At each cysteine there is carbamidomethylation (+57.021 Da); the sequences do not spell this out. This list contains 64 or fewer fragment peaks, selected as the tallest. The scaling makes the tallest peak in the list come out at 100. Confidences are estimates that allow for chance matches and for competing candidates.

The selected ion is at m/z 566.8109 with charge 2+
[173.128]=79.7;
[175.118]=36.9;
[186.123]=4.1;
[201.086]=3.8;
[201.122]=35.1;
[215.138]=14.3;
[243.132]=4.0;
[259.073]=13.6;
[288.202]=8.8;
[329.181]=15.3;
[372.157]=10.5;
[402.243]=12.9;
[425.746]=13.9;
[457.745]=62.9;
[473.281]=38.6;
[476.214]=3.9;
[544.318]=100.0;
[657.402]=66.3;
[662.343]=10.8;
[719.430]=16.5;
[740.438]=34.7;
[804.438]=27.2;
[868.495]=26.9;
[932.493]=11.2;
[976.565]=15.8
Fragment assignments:
mz,ion
173.128,a2
175.118,y1
201.122,b2
288.202,y2
329.181,b3
402.243,y3
473.281,y4
476.214,b4
544.318,y5
657.402,y6
740.438,y7-CH4SO
804.438,y7
868.495,y8-CH4SO
932.493,y8
Candidate peptides:
1. SIQM[Oxidation]IAANLR: 0.99
Modified residues: oxidation on M4
Precursor mass error: +0.2 ppm
Explained intensity: 75%
Backbone bonds with an ion: 8 of 9
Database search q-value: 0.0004
Residues whose order the peaks leave open: S1-I2

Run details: Ancient dental calculus from individuals of the western Eurasian steppe, from the Eneolithic to the Late Bronze Age, was analysed by shotgun palaeoproteomics. The aim was to detect dietary milk proteins and their animal source, and to test whether dairying began at the start of the Early Bronze Age. Each run is one individual's calculus extract. Sample details: organism: Homo sapiens; material: dental calculus (ancient). Digestion of the proteins employed trypsin. Instrument of acquisition: Q Exactive HF.